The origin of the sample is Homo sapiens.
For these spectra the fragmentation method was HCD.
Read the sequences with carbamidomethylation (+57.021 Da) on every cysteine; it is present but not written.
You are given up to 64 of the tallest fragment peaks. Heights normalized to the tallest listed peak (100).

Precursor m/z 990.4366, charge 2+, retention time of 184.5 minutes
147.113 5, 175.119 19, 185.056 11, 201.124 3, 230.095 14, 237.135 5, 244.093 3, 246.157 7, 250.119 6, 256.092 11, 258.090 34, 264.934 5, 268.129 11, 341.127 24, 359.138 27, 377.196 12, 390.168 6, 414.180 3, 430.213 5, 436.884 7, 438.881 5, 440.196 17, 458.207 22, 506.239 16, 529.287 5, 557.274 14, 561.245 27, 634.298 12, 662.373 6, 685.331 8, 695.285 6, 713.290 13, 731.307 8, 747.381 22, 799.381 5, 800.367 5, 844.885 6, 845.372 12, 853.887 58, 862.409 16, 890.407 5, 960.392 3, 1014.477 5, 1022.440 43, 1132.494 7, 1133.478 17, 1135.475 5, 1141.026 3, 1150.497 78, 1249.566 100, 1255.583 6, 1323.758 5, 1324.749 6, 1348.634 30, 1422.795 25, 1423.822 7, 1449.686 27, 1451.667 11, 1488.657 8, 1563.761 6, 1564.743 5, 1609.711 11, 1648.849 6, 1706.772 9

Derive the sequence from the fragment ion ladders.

The precursor, m/z 990.4366 with charge state 2+, has neutral mass 1978.859 Da.

The y ions, taken from the C-terminus, build up from water plus a proton (19.018):
y1 175.119: +156.101 = R
y2 246.157: +71.038 = A
y3 377.196: +131.039 = M
y4 506.239: +129.043 = E
y5 634.298: +128.059 = Q
y6 747.381: +113.083 = L/I
y7 862.409: +115.028 = D
y8 1022.440: +160.031 = C(+57.02)
y9 1150.497: +128.057 = Q
y10 1249.566: +99.069 = V
y11 1348.634: +99.068 = V
y12 1449.686: +101.052 = T
y13 1609.711: +160.025 = C(+57.02)
y14 1706.772: +97.061 = P
Subtracting the last y ion from MH+: 273.09 = possibly S + W

Putting the steps together: [273.09 Da]PCTVVQCDLQEMAR. This is not a full sequence. L is written for L/I.

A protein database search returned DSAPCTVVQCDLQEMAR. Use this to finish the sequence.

Gap 273.09 -> DSA (273.096)
The whole peptide comes to 1978.855 Da, against 1978.859 measured.

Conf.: very strong
Peak assignments:
1249.57,y10
1150.50,y9
853.89,y14^2+
1022.44,y8
258.09,int PC
1348.63,y11
1449.69,y12
359.14,int PCT
341.13,int PCT-18
458.21,int PCTV
747.38,y6
175.12,y1
1133.48,y9-17
506.24,y4
862.41,y7
557.27,int PCTVV
230.10,int PC-28
713.29,b7-18
634.30,y5
377.20,y3
185.06,b2-18
1609.71,y13
256.09,b3-18
1706.77,y14
731.31,b7
685.33,int PCTVVQ
246.16,y2
1132.49,y9-18
844.89,y14-18^2+
201.12,int TV